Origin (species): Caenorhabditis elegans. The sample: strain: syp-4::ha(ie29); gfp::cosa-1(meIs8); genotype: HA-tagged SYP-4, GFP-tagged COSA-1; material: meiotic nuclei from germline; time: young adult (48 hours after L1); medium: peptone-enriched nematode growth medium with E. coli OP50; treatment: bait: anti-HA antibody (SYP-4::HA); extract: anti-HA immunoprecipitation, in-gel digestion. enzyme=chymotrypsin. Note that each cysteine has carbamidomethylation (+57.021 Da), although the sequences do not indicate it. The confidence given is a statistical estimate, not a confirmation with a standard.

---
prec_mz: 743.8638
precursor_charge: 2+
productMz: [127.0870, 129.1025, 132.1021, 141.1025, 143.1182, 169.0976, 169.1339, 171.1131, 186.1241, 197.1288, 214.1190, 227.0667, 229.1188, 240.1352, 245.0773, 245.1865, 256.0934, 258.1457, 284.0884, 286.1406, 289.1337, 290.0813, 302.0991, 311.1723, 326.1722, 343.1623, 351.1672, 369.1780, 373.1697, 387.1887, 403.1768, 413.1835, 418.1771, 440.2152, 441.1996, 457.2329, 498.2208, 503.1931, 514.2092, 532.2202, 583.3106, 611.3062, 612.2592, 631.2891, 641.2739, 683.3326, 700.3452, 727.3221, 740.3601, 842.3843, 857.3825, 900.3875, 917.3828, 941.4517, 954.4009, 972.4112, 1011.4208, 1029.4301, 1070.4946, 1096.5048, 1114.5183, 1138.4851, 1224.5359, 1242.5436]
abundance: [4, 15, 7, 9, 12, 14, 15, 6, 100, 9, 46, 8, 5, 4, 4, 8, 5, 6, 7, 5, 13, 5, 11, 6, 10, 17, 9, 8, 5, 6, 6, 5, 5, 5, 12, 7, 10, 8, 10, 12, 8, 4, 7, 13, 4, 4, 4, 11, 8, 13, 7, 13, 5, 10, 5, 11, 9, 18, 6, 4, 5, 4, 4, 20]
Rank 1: NVECKNPVEDGIL
Match confidence: very high
Modified residues: only the fixed ones
Precursor error: -0.2 ppm
Share of listed intensity explained: 67%
Cleavages seen: 10 of 12
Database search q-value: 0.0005
Species: Caenorhabditis elegans
Precursor neutral mass: 1485.713 Da
Order not fixed by the main ion series: N1-V2, D10-G11
Peak annotations:
- 132.10: y1
- 143.12: int(GI-CO)
- 169.13: int(PV-CO)
- 171.11: int(GI)
- 186.12: a2
- 197.13: int(PV)
- 214.12: b2
- 227.07: int(ED-H2O)
- 229.12: int(VE)
- 245.08: int(ED)
- 245.19: y2
- 284.09: int(EDG-H2O)
- 286.14: int(DGI)
- 289.13: int(CK)
- 290.08: int(EC)
- 302.10: int(EDG)
- 311.17: int(NPV)
- 326.17: int(PVE)
- 343.16: b3
- 373.17: b6²⁺
- 403.18: int(CKN)
- 413.18: b7-NH3²⁺
- 418.18: int(ECK)
- 440.22: int(NPVE)
- 441.20: int(PVED)
- 498.22: int(PVEDG)
- 503.19: b4
- 532.22: int(ECKN)
- 611.31: int(PVEDGI)
- 631.29: b5
- 727.32: b6-H2O
- 842.38: b7
- 941.45: b8
- 1070.49: b9
- 1224.54: b11-H2O
- 1242.54: b11